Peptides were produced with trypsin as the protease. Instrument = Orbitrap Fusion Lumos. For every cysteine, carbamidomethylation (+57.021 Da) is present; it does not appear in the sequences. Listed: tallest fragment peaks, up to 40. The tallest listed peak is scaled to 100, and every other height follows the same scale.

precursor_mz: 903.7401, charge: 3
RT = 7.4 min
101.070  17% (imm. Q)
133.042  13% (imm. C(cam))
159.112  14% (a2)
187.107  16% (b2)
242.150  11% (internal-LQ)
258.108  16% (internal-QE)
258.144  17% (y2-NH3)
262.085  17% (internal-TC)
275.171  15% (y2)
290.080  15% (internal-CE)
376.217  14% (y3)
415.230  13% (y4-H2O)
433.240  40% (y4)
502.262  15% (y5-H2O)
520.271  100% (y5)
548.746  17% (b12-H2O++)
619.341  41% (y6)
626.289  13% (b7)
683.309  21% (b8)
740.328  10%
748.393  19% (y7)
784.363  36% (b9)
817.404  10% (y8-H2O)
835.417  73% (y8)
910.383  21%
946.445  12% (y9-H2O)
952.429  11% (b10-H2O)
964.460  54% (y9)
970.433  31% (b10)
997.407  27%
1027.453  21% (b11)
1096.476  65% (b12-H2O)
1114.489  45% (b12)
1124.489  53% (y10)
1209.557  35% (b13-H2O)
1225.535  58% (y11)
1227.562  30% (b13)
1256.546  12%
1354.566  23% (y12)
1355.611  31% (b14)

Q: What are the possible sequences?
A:
  VSGGSTHGTWGSLQETCESEVSGTQK (prob. 0.99)

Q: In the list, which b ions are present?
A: b2, b7, b8, b9, b10, b11, b12, b13 and b14.